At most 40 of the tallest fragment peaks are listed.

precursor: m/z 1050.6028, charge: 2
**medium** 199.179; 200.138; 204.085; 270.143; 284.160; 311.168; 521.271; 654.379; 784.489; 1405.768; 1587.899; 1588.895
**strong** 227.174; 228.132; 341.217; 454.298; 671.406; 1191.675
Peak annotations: y6 671.406; y10 1191.675; b3 341.217; b4 454.298; b2 227.174; internal-IN 228.132; internal-IN-CO 200.138; a2 199.179; y7 784.489; y12 1405.768; y6-NH3 654.379; internal-PFYL 521.271; internal-PVN 311.168
Putative peptide: LINILQDVPFYLPVNLTK, 0.90
Mods: none
Elemental formula: C101H162N22O26
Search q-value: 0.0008
Protein: RSC complex subunit (RSC30, A6ZSW2)
Residues: 565-582
Measured neutral mass: 2099.191 Da

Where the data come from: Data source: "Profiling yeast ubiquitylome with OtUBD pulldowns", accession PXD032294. The sample comes from Saccharomyces cerevisiae. The sample: material: whole cell lysate, affinity pulldown eluate; medium: YPD; time: mid-exponential phase. The digest was prepared with trypsin. What were the spectra measured on? Q Exactive.